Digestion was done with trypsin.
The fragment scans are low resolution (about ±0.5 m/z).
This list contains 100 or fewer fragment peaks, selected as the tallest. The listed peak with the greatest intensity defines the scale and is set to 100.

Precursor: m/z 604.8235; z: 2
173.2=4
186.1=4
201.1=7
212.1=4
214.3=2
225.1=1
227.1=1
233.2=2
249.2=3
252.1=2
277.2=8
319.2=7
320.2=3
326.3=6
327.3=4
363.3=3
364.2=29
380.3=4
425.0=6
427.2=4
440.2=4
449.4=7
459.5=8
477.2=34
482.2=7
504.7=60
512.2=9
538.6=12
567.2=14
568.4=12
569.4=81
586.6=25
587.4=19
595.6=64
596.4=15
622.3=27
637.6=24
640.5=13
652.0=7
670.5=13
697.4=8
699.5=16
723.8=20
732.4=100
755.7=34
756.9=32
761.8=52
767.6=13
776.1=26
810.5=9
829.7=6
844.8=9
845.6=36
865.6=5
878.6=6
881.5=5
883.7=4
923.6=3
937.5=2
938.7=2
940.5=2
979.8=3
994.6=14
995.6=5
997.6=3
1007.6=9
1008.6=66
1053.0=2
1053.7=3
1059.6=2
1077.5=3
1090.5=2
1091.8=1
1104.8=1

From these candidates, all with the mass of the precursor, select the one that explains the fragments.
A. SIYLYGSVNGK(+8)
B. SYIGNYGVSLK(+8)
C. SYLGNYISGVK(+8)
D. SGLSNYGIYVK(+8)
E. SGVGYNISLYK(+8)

A, sequence SIYLYGSVNGK(+8). Ion types: b and y; matched: 16 for A, 3 for B, 2 for C, 3 for D and 0 for E.

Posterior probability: 0.99
Matched peaks: 212.1 [y(2)], 326.3 [y(3)], 569.4 [y(6)], 732.4 [y(7)], 845.6 [y(8)], 1008.6 [y(9)], 504.7 [y(9) 2+], 201.1 [b(2)], 364.2 [b(3)], 477.2 [b(4)], 640.5 [b(5)], 697.4 [b(6)], 883.7 [b(8)], 997.6 [b(9)], 459.5 [b(4)-H2O], 622.3 [b(5)-H2O], 865.6 [b(8)-H2O], 173.2 [a(2)], 449.4 [a(4)], 595.6 [precursor-H2O 2+]